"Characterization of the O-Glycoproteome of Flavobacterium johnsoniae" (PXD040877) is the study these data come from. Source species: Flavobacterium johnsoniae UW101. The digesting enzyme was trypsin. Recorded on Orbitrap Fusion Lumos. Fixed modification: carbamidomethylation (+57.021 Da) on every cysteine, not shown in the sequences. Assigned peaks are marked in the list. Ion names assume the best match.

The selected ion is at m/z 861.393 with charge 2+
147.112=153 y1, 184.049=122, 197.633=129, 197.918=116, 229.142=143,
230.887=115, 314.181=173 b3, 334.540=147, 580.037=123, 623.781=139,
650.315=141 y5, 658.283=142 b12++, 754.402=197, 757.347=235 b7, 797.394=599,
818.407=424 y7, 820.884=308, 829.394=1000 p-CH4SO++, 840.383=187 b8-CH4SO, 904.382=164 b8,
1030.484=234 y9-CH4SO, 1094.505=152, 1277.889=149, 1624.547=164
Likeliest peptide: KANGQEEM[Oxidation]PANEM[Oxidation]LK
Assignment confidence: 0.99
Mods: oxidation on M8 and oxidation on M13 | Molecular formula: C69H116N20O27S2 | Calculated mass: 1720.7760 Da | Intensity explained: 52% | From protein: FeS assembly ATPase SufC (Fjoh_1182, A5FKQ6) | Position in protein: 108-122 | Species: Flavobacterium johnsoniae | Residues the ladder does not order: K1-N3, G4-E7, P9-A10, N11-E12, M13-L14